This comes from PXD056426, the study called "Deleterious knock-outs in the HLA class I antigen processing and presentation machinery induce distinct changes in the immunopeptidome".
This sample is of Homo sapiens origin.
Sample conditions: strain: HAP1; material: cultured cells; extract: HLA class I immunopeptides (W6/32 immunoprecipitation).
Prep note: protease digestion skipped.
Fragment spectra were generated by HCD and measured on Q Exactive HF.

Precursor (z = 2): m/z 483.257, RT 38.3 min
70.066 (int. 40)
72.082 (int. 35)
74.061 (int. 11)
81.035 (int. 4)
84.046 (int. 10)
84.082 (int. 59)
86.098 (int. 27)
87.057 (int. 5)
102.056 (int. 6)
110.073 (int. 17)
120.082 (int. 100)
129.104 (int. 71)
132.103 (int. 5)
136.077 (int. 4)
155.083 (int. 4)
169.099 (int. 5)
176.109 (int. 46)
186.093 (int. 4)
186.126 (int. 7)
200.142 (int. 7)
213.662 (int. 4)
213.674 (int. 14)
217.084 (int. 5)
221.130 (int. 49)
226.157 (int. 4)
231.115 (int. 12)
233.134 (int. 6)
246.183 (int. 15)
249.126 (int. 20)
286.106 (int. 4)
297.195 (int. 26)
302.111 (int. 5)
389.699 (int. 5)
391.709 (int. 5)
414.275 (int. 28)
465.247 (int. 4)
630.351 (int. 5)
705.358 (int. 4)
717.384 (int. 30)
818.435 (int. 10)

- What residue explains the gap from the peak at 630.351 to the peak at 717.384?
  The match is serine (S): gap 87.033, residue mass 87.032.

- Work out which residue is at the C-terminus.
  V (valine).

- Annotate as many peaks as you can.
  y2 +KV = 246.183, y4 +PA = 414.275, y6 +SE = 630.351, y7 +S = 717.384, y8 +T = 818.435, b2 +FT = 249.126, b2-H2O = 231.115, a2 = 221.130, internal PA = 169.099, internal AK = 200.142, internal SE = 217.084, internal PAK = 297.195, Imm-P = 70.066, Imm-V = 72.082, Imm-T = 74.061, Imm-E-H2O = 84.046, Imm-K-NH3 = 84.082, Imm-E = 102.056, Imm-F = 120.082

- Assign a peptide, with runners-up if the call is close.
    FTSSEPAKV (99%)

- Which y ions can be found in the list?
  y2, y4, y6, y7 and y8.

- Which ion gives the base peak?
  m/z 120.082 corresponds to Imm-F, i.e. the immonium ion of phenylalanine.

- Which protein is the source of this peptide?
  Protein phosphatase 1D (PPM1D, O15297), residues 130 to 138.

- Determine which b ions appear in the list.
  b2.